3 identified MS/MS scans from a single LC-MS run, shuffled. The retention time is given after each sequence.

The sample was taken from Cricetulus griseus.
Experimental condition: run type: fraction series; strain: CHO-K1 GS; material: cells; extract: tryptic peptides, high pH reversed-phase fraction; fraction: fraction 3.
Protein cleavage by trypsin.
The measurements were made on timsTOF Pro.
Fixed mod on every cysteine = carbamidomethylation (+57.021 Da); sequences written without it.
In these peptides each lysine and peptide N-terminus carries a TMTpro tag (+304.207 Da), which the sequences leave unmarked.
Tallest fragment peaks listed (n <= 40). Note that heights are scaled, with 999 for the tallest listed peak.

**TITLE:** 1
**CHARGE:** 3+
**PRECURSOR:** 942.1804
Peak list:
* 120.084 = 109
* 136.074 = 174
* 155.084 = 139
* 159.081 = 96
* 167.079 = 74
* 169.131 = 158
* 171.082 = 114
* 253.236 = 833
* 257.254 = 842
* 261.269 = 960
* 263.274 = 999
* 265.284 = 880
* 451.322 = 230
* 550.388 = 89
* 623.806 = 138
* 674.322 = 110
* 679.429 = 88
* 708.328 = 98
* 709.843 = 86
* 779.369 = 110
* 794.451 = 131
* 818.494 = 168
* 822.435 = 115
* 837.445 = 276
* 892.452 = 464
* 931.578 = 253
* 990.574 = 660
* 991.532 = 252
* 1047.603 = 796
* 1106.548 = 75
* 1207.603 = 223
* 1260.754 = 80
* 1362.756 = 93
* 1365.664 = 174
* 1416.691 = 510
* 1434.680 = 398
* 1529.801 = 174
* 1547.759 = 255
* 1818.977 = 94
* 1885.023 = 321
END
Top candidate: GGCEAIVDTGTSLLVGPVDEVK
Probability: 99%
Fragment assignments: y7 (1047.603) | y6 (990.574) | b6 (892.452) | b12-18 (1434.680) | b13-18 (1547.759) | b7 (991.532) | y1 (451.322) | b9 (1207.603) | b11 (1365.664) | y4 (794.451) | b5 (779.369) | b4 (708.328) | y2 (550.388) | y3 (679.429) | b8 (1106.548)
tR = 151.0 min

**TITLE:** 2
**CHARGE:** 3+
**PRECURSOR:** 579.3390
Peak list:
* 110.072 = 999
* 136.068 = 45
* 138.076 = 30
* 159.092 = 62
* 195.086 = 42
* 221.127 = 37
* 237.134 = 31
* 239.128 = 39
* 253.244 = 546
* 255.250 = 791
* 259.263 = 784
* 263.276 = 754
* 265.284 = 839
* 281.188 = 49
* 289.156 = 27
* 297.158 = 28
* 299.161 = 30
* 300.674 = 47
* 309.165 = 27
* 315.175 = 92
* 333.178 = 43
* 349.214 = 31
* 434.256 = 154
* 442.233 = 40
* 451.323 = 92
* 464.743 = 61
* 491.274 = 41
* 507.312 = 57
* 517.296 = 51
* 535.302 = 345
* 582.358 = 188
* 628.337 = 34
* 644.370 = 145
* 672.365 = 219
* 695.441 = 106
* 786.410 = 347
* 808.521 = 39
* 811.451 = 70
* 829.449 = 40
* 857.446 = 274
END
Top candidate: ETHNAAIIMK
Probability: 99%
Fragment assignments: imm(H) (110.072) | b4 (786.410) | b2 (535.302) | b5 (857.446) | b3 (672.365) | y2 (582.358) | b1 (434.256) | a3 (644.370) | y3 (695.441) | y1 (451.323) | b6^2 (464.743) | a2 (507.312) | b2-18 (517.296) | a5 (829.449) | y4 (808.521)
tR = 73.7 min

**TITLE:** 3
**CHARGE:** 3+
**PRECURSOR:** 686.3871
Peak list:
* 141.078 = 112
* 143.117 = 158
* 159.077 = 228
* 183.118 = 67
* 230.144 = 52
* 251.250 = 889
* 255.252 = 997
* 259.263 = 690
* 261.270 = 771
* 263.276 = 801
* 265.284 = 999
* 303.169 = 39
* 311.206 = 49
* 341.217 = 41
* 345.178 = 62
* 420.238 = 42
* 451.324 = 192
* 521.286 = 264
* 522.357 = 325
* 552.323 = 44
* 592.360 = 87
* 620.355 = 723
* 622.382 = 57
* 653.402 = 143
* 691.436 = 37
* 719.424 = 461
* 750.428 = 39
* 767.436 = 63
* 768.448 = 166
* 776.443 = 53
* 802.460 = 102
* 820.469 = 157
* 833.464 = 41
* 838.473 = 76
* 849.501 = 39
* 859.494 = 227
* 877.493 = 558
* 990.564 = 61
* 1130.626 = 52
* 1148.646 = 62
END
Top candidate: DTVVTGLTGAANMAK
Probability: 99%
Fragment assignments: b3 (620.355) | b6 (877.493) | b4 (719.424) | y2 (522.357) | b2 (521.286) | y1 (451.324) | b5 (820.469) | y3 (653.402) | b5-18 (802.460) | a3 (592.360) | y5 (838.473) | y4 (767.436) | b9 (1148.646) | b7 (990.564) | b9-18 (1130.626) | b1 (420.238) | a6 (849.501)
tR = 115.3 min